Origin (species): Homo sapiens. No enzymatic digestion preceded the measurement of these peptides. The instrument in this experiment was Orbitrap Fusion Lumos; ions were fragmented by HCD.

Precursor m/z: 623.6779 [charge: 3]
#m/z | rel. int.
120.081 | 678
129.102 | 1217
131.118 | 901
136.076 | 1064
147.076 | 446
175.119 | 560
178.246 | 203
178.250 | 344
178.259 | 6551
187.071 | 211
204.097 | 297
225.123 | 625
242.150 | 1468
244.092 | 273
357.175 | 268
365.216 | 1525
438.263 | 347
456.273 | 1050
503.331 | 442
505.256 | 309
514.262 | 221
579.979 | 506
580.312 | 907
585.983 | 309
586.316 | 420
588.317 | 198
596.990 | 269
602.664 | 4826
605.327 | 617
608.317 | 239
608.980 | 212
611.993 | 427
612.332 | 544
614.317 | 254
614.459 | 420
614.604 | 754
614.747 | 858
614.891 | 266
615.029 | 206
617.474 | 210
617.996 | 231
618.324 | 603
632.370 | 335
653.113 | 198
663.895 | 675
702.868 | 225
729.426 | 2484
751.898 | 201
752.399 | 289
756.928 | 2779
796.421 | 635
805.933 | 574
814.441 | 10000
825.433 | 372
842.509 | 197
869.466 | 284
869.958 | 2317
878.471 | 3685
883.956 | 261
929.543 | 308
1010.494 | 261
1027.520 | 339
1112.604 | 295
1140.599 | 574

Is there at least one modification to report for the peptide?
No modifications to list.

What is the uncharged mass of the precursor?
M = (m/z − 1.00728) × 3 = 1868.012 Da.

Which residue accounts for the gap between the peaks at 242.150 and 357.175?
Subtraction gives 115.025, which matches the residue mass of aspartate (D) (115.027).

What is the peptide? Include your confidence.
IQDGEQRISLPESLKR
Reliability: 0.99

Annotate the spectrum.
- y14++, 814.44
- y15++, 878.47
- y13++, 756.93
- y6, 729.43
- y15-NH3++, 869.96
- y6++, 365.22
- b2, 242.15
- y8-H2O++, 456.27
- y11++, 663.90
- b2-NH3, 225.12
- b10, 1140.60
- y14-NH3++, 805.93
- y1, 175.12
- y4, 503.33
- y15+++ isotope, 586.32
- b9, 1027.52
- y5, 632.37
- b9-H2O++, 505.26
- y15+++, 585.98
- y8, 929.54
- a10, 1112.60
- y15-H2O++, 869.47
- internal QD, 244.09
- b3, 357.18
- b9-NH3, 1010.49
- parent-NH3+++, 618.00
- b9++, 514.26
- internal GE, 187.07
- y7, 842.51